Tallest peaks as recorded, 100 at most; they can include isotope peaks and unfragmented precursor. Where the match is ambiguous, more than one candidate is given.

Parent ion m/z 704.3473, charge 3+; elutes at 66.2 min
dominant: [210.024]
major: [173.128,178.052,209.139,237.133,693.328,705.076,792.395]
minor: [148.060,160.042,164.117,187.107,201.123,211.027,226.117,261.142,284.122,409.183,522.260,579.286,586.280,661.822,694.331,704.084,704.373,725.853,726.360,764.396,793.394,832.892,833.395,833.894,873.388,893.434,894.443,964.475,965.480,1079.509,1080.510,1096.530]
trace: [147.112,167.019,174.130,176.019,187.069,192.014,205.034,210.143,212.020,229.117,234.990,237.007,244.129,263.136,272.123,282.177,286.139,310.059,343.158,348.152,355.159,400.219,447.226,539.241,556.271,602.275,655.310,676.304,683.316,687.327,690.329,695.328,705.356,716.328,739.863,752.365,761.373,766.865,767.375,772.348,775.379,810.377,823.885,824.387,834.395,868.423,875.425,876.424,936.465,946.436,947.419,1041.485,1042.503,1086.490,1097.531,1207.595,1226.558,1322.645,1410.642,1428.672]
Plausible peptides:
#1 HVGDLGNVTADKDGVADVSIE, probability 0.99
Modifications: none
Molecular formula: C88H143N25O35
Mass error: +1.1 ppm
Intensity explained: 55%
From protein: Superoxide dismutase [Cu-Zn] (SOD1, P00441)
Residues: 81-101
Protein's organism: Homo sapiens
Neutral mass: 2110.020 Da
Peptide ends: one end was not made by the enzyme
Ion assignments: 148.060 is y1; 173.128 is internal VT-CO; 174.130 is internal VT-CO+i; 187.069 is internal AD; 187.107 is internal VS; 201.123 is internal VT; 209.139 is a2; 210.143 is a2+i; 229.117 is internal DL; 237.133 is b2; 244.129 is internal DK; 261.142 is y2; 272.123 is internal VGD; 286.139 is internal GDL; 343.158 is internal GDLG; 400.219 is internal KDGV; 409.183 is b4; 447.226 is b9(2+); 522.260 is b5; 579.286 is b6; 661.822 is b13(2+); 676.304 is b7-NH3; 690.329 is b14(2+); 693.328 is b7; 694.331 is b7+i; 739.863 is b15(2+); 764.396 is a8; 766.865 is y15(2+); 775.379 is b16(2+); 792.395 is b8; 793.394 is b8+i; 823.885 is b17-H2O(2+); 824.387 is b17-H2O(2+)+i; 832.892 is b17(2+); 833.395 is b17(2+)+i; 833.894 is b17(2+)+2i; 834.395 is b17(2+)+3i; 875.425 is b9-H2O; 876.424 is b9-NH3; 893.434 is b9; 894.443 is b9+i; 964.475 is b10; 965.480 is b10+i; 1079.509 is b11; 1080.510 is b11+i; 1207.595 is b12; 1322.645 is b13

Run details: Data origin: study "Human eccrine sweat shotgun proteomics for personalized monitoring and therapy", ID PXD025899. Species of origin: Homo sapiens. Proteins were proteolysed with trypsin. These are HCD spectra acquired on Q Exactive Plus.